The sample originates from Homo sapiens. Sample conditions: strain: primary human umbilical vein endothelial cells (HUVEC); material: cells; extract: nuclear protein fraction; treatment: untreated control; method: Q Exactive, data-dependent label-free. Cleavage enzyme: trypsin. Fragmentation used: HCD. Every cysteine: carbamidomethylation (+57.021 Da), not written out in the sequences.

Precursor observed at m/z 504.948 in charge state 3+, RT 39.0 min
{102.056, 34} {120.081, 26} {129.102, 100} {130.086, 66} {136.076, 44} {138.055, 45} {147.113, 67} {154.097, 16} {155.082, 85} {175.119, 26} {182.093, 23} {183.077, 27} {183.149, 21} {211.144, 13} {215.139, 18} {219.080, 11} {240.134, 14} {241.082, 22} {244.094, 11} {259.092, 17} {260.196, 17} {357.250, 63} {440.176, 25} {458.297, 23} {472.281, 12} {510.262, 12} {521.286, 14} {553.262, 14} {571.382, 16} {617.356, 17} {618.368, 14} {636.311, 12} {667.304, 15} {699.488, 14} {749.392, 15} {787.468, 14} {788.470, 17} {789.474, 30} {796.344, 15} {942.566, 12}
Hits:
- QAEELNEKLTPLK (prob. 99%)
Mods: none; Explained intensity: 49%; Source protein: ATP-dependent DNA helicase Q1 (RECQL, P46063); Precursor neutral mass: 1511.822 Da; Residues whose order the peaks leave open: Q1-L5, N6-K8
Fragment annotation:
- y1, 147.113
- y2, 260.196
- y3, 357.250
- y4, 458.297
- y5, 571.382
- y8, 942.566
- y1-H2O, 129.102
- y1-NH3, 130.086
- b2-H2O, 182.093
- b2-NH3, 183.077
- b4-H2O, 440.176
- b5-H2O, 553.262
- b6-H2O, 667.304
- b7-H2O, 796.344
- imm E, 102.056